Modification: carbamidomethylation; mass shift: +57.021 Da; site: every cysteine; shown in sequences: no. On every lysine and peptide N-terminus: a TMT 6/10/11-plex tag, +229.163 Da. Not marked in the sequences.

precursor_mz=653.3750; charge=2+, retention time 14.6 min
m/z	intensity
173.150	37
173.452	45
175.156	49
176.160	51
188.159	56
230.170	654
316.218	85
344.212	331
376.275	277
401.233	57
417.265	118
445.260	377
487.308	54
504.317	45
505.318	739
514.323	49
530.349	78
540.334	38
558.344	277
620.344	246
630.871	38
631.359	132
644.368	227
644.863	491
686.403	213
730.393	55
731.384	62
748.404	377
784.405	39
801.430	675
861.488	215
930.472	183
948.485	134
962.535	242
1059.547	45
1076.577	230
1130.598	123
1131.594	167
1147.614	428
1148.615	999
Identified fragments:
* 230.170 = intact tag
* 316.218 = a1+
* 344.212 = b1+
* 376.275 = y1+
* 417.265 = a2+
* 445.260 = b2+
* 487.308 = y2-H2O+
* 505.318 = y2+
* 530.349 = a3+
* 540.334 = b3-H2O+
* 558.344 = b3+
* 620.344 = y3+
* 644.368 = precursor-H2O++
* 644.863 = precursor-NH3++
* 686.403 = b4+
* 730.393 = y4-H2O+
* 731.384 = y4-NH3+
* 748.404 = y4+
* 784.405 = b5-NH3+
* 801.430 = b5+
* 861.488 = y5+
* 930.472 = b6+
* 962.535 = y6+
ID: NTIQDEK
Estimated confidence: 99%
Modifications: only the fixed ones; Intensity explained: 69%; Bond coverage: 6 of 6; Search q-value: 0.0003; Observed mass: 1304.735 Da

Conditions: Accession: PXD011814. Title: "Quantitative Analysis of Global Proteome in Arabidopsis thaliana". Organism: Arabidopsis thaliana. The sample: material: seedling. Enzyme used for proteolysis: trypsin. Instrument: Q Exactive; fragmentation: HCD.